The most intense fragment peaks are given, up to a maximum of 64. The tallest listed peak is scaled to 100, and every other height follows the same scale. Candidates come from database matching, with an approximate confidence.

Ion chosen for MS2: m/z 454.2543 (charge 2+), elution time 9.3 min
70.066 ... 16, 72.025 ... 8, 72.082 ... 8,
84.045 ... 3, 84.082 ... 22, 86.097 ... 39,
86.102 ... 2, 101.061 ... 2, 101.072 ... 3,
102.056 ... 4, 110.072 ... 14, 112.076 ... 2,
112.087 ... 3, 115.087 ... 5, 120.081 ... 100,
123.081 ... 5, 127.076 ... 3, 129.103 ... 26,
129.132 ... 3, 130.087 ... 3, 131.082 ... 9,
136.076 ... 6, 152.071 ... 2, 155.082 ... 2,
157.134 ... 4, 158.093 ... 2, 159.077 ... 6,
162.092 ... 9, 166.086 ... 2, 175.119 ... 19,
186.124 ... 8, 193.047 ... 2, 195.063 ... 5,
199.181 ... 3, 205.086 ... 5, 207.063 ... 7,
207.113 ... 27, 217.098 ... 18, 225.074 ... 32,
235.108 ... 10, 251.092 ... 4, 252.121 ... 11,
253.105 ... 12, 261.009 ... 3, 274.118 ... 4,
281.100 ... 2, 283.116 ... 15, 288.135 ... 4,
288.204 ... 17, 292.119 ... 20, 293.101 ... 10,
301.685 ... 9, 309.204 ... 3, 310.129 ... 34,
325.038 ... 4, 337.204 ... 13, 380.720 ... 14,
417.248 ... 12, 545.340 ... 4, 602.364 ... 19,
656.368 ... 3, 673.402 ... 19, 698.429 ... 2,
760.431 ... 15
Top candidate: FSAGKELR (confidence 0.99)
Chemical formula: C40H66N12O12 | Calculated mass: 906.4923 Da | Precursor error: +1.9 ppm | Bond coverage: 7 of 7 | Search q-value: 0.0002 | Residues whose order the peaks leave open: none
Annotation:
70.066 ... 16 "none", 72.025 ... 8 "none", 72.082 ... 8 "none",
84.045 ... 3 "E-H2O immonium", 84.082 ... 22 "K-NH3 immonium", 86.097 ... 39 "L/I immonium",
86.102 ... 2 "none", 101.061 ... 2 "none", 101.072 ... 3 "none",
102.056 ... 4 "E immonium", 110.072 ... 14 "none", 112.076 ... 2 "none",
112.087 ... 3 "R-NH3 immonium", 115.087 ... 5 "none", 120.081 ... 100 "F immonium",
123.081 ... 5 "none", 127.076 ... 3 "none", 129.103 ... 26 "none",
129.132 ... 3 "none", 130.087 ... 3 "none", 131.082 ... 9 "internal SA-CO",
136.076 ... 6 "none", 152.071 ... 2 "none", 155.082 ... 2 "none",
157.134 ... 4 "none", 158.093 ... 2 "y1-NH3", 159.077 ... 6 "internal SA",
162.092 ... 9 "none", 166.086 ... 2 "none", 175.119 ... 19 "y1",
186.124 ... 8 "internal GK", 193.047 ... 2 "none", 195.063 ... 5 "none",
199.181 ... 3 "none", 205.086 ... 5 "none", 207.063 ... 7 "none",
207.113 ... 27 "a2", 217.098 ... 18 "b2-H2O", 225.074 ... 32 "none",
235.108 ... 10 "b2", 251.092 ... 4 "none", 252.121 ... 11 "none",
253.105 ... 12 "none", 261.009 ... 3 "none", 274.118 ... 4 "none",
281.100 ... 2 "none", 283.116 ... 15 "none", 288.135 ... 4 "b3-H2O",
288.204 ... 17 "y2", 292.119 ... 20 "none", 293.101 ... 10 "none",
301.685 ... 9 "y5^2", 309.204 ... 3 "none", 310.129 ... 34 "none",
325.038 ... 4 "none", 337.204 ... 13 "y6^2", 380.720 ... 14 "y7^2",
417.248 ... 12 "y3", 545.340 ... 4 "y4", 602.364 ... 19 "y5",
656.368 ... 3 "y6-NH3", 673.402 ... 19 "y6", 698.429 ... 2 "none",
760.431 ... 15 "y7"

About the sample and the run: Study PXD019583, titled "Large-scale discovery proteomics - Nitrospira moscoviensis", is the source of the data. Source organism: Nitrospira moscoviensis. Protease: trypsin. Instrument: Q Exactive.